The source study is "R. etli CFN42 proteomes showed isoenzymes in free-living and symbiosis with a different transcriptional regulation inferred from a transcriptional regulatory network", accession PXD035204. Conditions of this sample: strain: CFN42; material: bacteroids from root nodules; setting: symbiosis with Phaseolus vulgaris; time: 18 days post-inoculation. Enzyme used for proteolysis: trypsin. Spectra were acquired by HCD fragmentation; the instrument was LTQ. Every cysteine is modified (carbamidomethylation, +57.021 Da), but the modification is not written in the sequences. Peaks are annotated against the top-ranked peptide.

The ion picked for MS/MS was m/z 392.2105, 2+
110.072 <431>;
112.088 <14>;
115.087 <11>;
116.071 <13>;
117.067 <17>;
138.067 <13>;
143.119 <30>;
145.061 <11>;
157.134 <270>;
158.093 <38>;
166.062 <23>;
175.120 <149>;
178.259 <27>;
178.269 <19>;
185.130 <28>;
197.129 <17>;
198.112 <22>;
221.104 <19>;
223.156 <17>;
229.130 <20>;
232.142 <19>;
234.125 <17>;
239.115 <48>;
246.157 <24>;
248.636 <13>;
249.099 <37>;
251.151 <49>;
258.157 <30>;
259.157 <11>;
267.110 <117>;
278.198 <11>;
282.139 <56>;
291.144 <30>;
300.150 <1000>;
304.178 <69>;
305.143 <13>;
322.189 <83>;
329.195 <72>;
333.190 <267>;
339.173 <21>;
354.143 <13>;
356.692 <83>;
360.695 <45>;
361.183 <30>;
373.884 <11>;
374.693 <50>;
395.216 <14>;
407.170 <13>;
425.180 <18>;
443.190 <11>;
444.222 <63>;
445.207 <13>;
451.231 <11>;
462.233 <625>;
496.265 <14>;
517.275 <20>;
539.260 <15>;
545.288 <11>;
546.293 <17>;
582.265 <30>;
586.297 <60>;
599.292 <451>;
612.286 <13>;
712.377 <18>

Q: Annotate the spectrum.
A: y(1) +R = 175.120; y(2) +A = 246.157; y(3) +S = 333.190; y(4) +E = 462.233; y(5) +H = 599.292; y(5)^2+ = 300.150; y(6) +L = 712.377; y(6)^2+ = 356.692; b(2) +AL = 185.130; b(3) +H = 322.189; b(4) +E = 451.231; y(1)-17 = 158.093; y(2)-17 = 229.130; y(4)-18 = 444.222; y(4)-17 = 445.207; y(5)-17 = 582.265; y(5)-18^2+ = 291.144; b(3)-18 = 304.178; a(2) = 157.134; LH-28 internal = 223.156; HE-28 internal = 239.115; HE-18 internal = 249.099; LH internal = 251.151; HE internal = 267.110; HES internal = 354.143; HESA internal = 425.180; immonium H = 110.072; immonium R-17 = 112.088

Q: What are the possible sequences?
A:
1) ALHESAR	0.99

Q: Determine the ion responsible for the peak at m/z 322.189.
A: That's b(3) at m/z 322.189, in other words the first 3 residues (ALH), charge 1+.

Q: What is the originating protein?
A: 3-hydroxyisobutyryl-CoA hydrolase (RHE_CH00571, Q2KCP7), residues 70 to 76.